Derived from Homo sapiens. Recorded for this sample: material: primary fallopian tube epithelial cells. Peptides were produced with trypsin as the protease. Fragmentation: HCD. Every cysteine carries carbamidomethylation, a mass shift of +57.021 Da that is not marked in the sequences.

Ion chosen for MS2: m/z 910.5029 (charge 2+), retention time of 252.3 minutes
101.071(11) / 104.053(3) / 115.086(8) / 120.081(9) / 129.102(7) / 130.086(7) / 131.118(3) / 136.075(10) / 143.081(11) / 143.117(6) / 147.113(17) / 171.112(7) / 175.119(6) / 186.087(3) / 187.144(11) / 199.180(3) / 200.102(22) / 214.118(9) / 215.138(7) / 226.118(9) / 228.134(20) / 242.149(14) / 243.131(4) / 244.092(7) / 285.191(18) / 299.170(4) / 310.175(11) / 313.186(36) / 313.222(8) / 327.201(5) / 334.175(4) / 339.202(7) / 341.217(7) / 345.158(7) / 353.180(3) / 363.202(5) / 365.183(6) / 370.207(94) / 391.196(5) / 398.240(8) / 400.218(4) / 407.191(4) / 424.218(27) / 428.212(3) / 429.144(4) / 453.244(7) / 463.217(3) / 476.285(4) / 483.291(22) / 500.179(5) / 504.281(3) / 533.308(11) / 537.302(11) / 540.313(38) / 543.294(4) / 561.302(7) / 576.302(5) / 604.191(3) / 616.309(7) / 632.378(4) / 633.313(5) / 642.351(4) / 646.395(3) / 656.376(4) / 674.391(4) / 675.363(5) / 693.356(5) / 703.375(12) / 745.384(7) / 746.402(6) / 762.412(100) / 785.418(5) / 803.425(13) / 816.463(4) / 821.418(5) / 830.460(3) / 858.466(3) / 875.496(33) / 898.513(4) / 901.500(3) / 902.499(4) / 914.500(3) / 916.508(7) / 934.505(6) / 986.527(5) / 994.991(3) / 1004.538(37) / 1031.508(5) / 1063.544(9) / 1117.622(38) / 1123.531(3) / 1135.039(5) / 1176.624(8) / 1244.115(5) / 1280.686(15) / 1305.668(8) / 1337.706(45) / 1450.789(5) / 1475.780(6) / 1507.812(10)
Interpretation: [+43.0058]-VGLGLGYLELPQINYK
Probability correct: 0.99
Modifications: carbamylation on the N-terminus
Chemical formula: C85H134N20O24
Theoretical neutral mass: 1818.9880 Da
Precursor mass error: +1.8 ppm
Explained intensity: 72%
Cleavages seen: 14 of 15
Protein match: Protein flightless-1 homolog (FLII, Q13045)
Position in protein: 731-746
Protein's organism: Homo sapiens
Precursor neutral mass: 1818.991 Da
Annotated peaks: 101.071 is imm Q | 115.086 is a_1 | 129.102 is y_1-H2O | 130.086 is y_1-NH3 | 136.075 is imm Y | 143.081 is b_1 | 143.117 is internal GL-CO | 147.113 is y_1 | 171.112 is internal GL | 200.102 is b_2 | 226.118 is internal PQ | 228.134 is internal IN | 242.149 is internal QI | 285.191 is a_3 | 310.175 is y_2 | 313.186 is b_3 | 334.175 is internal LGY | 339.202 is internal LPQ | 341.217 is internal GLGL | 370.207 is b_4 | 391.196 is internal INY | 407.191 is y_3-NH3 | 424.218 is y_3 | 453.244 is internal PQIN | 463.217 is internal GYLE | 483.291 is b_5 | 537.302 is y_4 | 540.313 is b_6 | 616.309 is internal PQINY | 703.375 is b_7 | 745.384 is y_6-NH3 | 762.412 is y_6 | 816.463 is b_8 | 830.460 is y_15-H2O++ | 858.466 is y_7-NH3 | 875.496 is y_7 | 901.500 is prec-H2O++ | 986.527 is y_8-H2O | 1004.538 is y_8 | 1117.622 is y_9 | 1280.686 is y_10 | 1337.706 is y_11 | 1450.789 is y_12 | 1507.812 is y_13